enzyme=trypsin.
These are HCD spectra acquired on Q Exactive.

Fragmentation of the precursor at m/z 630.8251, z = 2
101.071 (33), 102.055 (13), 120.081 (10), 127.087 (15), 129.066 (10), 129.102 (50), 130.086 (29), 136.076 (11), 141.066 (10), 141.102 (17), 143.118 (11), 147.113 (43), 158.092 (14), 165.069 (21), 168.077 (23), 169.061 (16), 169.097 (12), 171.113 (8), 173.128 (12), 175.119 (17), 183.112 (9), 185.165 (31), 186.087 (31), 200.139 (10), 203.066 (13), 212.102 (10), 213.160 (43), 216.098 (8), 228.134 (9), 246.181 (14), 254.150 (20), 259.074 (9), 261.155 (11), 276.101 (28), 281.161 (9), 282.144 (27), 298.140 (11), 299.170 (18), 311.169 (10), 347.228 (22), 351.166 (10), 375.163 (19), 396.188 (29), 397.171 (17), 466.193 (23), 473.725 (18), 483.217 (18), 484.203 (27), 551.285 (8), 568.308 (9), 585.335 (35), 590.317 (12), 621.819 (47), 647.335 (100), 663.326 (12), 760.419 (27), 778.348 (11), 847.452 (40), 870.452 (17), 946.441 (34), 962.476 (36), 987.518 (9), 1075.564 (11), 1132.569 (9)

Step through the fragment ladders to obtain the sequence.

Neutral precursor mass: 1259.636 Da, from m/z 630.8251 at charge 2+.

y ladder (C-terminus first), start = water + proton (19.018):
y1 147.113: +128.095 = K
y2 246.181: +99.068 = V
y3 347.228: +101.047 = T
y5 590.317: +243.089 = a gap (could be D + Q, or E + N, or G + W, in either order)
y6 647.335: +57.018 = G
y7 760.419: +113.084 = L/I
y8 847.452: +87.033 = S
y9 962.476: +115.024 = maybe D
y10 1075.564: +113.088 = L/I
Between the last y ion and the whole peptide (MH+): 185.08 = a gap (could be A + N, or G + Q, in either order)

Reading from the N-terminal end, the b series starts at a proton (1.007):
b2 186.087: +185.080 = a gap (could be A + N, or G + Q, in either order)
b3 299.170: +113.083 = L/I

Sequence with mass gaps: <185.080>L<115.024>SLG<243.089>TVK. Leu and Ile weigh the same, so both are written L.

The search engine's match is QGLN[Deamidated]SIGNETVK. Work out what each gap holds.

QG accounts for the 185.080 gap (calc. 185.080).
N[Deamidated] accounts for the 115.024 gap (calc. 115.027).
NE accounts for the 243.089 gap (calc. 243.086).
Whole peptide: calculated 1259.636 Da, measured 1259.636.

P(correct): 99%
Fragment matches: 147.113 -> y(1); 246.181 -> y(2); 347.228 -> y(3); 590.317 -> y(5); 647.335 -> y(6); 760.419 -> y(7); 847.452 -> y(8); 962.476 -> y(9); 1075.564 -> y(10); 186.087 -> b(2); 299.170 -> b(3); 129.102 -> y(1)-H2O; 130.086 -> y(1)-NH3; 168.077 -> b(2)-H2O; 169.061 -> b(2)-NH3; 281.161 -> b(3)-H2O; 282.144 -> b(3)-NH3; 396.188 -> b(4)-H2O; 397.171 -> b(4)-NH3; 483.217 -> b(5)-H2O; 484.203 -> b(5)-NH3; 101.071 -> a(1); 158.092 -> a(2); 621.819 -> precursor-H2O++; 143.118 -> int. GL-CO; 171.113 -> int. GL; 203.066 -> int. N[Deamidated]S; 102.055 -> Imm-E